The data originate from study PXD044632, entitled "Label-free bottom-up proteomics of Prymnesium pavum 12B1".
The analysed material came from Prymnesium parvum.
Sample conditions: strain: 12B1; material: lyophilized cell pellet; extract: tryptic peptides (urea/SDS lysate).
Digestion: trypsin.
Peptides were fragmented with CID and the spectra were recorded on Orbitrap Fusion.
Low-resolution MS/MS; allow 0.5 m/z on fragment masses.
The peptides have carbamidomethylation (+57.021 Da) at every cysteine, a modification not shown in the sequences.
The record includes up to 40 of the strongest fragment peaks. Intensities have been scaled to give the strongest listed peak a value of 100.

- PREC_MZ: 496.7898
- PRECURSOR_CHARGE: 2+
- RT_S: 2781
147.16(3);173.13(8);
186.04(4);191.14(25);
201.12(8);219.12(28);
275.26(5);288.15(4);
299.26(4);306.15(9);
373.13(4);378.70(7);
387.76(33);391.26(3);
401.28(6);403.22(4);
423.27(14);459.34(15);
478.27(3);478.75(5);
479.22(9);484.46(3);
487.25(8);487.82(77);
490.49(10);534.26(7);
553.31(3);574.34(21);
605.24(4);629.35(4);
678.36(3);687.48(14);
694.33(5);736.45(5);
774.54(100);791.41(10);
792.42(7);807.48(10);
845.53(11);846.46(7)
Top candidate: FASIDALKK
Est. probability: 0.99
Could also be: none
PTMs: none; Elemental formula: C46H77N11O13; Bond coverage: 8 of 8; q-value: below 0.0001; Species: Prymnesium parvum; Precursor neutral mass: 991.565 Da
Fragment annotation: y7 (774.54); p-H2O++ (487.82); y7++ (387.76); b2 (219.12); a2 (191.14); y5 (574.34); y4 (459.34); y6 (687.48); y8++ (423.27); y8 (845.53); b3 (306.15); b2-H2O (201.12); b8 (846.46); b5 (534.26); b4-H2O (401.28); y2 (275.26); b6 (605.24); b3-H2O (288.15); a4 (391.26); y1 (147.16)